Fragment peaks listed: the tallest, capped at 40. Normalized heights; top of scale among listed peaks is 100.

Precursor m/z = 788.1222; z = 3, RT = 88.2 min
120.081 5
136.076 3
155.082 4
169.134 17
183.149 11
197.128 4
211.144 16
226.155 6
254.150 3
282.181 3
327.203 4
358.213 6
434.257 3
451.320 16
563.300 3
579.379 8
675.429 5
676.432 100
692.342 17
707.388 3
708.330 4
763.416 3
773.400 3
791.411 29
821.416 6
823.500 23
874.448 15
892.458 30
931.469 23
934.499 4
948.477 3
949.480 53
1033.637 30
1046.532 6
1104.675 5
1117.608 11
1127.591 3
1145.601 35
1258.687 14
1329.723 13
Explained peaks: 451.320 (y1 +K[TMTpro]), 579.379 (y2 +Q), 676.432 (y3 +P), 823.500 (y4 +F), 1033.637 (y6 +PL), 1104.675 (y7 +A), 434.257 (b1 +[TMTpro]-E), 563.300 (b2 +E), 692.342 (b3 +E), 791.411 (b4 +V), 892.458 (b5 +T), 949.480 (b6 +G), 1046.532 (b7 +P), 1145.601 (b8 +V), 1258.687 (b9 +I), 1329.723 (b10 +A), 773.400 (b4-18), 874.448 (b5-18), 931.469 (b6-18), 1127.591 (b8-18), 763.416 (a4), 1117.608 (a8), 155.082 (internal GP), 169.134 (internal PV-28), 183.149 (internal PL-28), 197.128 (internal PV), 211.144 (internal PL), 254.150 (internal GPV), 282.181 (internal IAP), 358.213 (internal PLF), 120.081 (immonium F)
Putative IDs:
  [TMTpro]-EEEVTGPVIAPLFPQK[TMTpro] (0.99)
Mods: a TMTpro tag on the N-terminus and a TMTpro tag on K16
Elemental formula: C97[13C]14H178N20[15N]4O31
Calculated monoisotopic mass: 2361.3441 Da
Explained intensity: 93%
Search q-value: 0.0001
Order not fixed by the main ion series: P11-L12

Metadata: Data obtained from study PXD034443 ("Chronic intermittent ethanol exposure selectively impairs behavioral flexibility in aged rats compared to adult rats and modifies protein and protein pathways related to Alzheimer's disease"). Sample origin: Rattus norvegicus. The sample: material: hippocampus; time: aged (70 weeks old at start); tmt mix: ethanol gavage and water gavage rats; fraction: 3. Cleavage enzyme: trypsin. The instrument was Q Exactive HF.